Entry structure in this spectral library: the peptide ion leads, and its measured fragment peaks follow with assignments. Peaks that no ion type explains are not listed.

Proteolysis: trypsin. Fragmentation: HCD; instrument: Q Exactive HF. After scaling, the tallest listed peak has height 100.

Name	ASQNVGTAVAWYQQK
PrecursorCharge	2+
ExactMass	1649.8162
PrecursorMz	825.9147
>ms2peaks
• (129.103,31) y1-H2O
• (136.076,13) imm. Y
• (141.066,10) b2-H2O
• (147.113,19) y1
• (159.077,13) b2
• (159.092,15) imm. W
• (186.124,14) NV-CO internal
• (198.088,12) SQ-H2O internal
• (214.119,12) NV internal
• (216.099,24) SQ internal
• (230.114,12) GTA internal
• (243.109,34) QN internal
• (257.126,9) QQ internal
• (257.160,16) y2-H2O
• (258.124,11) AW internal
• (258.148,20) y2-NH3
• (269.125,15) b3-H2O
• (275.173,23) y2
• (287.136,12) b3
• (292.130,17) YQ internal
• (330.141,17) SQN internal
• (342.178,10) QNV internal
• (384.151,21) b4-NH3
• (385.220,36) y3-H2O
• (386.204,38) y3-NH3
• (401.178,47) b4
• (403.231,28) y3
• (421.186,11) AWY internal
• (429.211,10) SQNV internal
• (472.253,12) a5
• (482.237,10) b5-H2O
• (483.222,22) b5-NH3
• (500.248,38) b5
• (566.295,79) y4
• (752.376,49) y5
• (823.411,75) y6
• (922.482,33) y7
• (993.520,28) y8
• (1133.568,11) y10-H2O
• (1151.587,100) y10
• (1250.654,14) y11
• (1364.693,10) y12
Assignment confidence: firm